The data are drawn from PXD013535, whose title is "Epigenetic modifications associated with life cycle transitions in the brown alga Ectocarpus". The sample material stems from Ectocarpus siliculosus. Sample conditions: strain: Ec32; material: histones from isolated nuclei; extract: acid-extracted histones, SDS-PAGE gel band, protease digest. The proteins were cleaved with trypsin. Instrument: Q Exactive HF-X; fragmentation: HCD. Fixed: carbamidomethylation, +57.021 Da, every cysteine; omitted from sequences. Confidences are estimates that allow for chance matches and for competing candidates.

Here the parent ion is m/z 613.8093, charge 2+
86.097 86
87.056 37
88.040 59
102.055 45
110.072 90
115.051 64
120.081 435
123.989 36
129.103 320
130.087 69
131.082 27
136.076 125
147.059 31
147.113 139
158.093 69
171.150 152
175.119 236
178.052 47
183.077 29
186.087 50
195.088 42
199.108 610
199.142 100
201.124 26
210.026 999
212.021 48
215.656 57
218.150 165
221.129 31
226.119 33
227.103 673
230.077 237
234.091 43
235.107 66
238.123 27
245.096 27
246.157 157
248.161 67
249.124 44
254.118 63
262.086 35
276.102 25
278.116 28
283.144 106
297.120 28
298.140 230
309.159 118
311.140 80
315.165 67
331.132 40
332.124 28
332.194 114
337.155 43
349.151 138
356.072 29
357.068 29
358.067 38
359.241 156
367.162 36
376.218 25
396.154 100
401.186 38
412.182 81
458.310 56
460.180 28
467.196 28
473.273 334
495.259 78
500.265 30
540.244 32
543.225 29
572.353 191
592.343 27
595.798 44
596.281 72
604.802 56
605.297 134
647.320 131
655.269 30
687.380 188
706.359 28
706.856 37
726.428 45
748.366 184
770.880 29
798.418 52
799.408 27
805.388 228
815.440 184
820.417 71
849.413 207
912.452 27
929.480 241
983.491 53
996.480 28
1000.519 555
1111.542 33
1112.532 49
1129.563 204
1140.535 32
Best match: PEANQDNVLAR [secure, 99%]
Chemical formula: C50H83N17O19
Calculated mass: 1225.6051 Da
Mass error: -0.9 ppm
Bonds covered: 10 of 10
Protein match: Photosystem I P700 chlorophyll a apoprotein A2 (psaB, D1J7A4)
Location: 400-410
Order not fixed by the main ion series: none
Ion assignments: y1 at 175.119 | y2 at 246.157 | y3 at 359.241 | y4 at 458.310 | y5 at 572.353 | y6 at 687.380 | y7 at 815.440 | y8 at 929.480 | y9 at 1000.519 | y10 at 1129.563 | b2 at 227.103 | b3 at 298.140 | b4 at 412.182 | b5 at 540.244 | b6 at 655.269 | y1-NH3 at 158.093 | y7-NH3 at 798.418 | y8-NH3 at 912.452 | y9-NH3 at 983.491 | y10-H2O at 1111.542 | y10-NH3 at 1112.532 | a2 at 199.108 | precursor-H2O^2 at 604.802 | precursor-NH3^2 at 605.297 | Imm-L/I at 86.097 | Imm-N at 87.056 | Imm-D at 88.040 | Imm-E at 102.055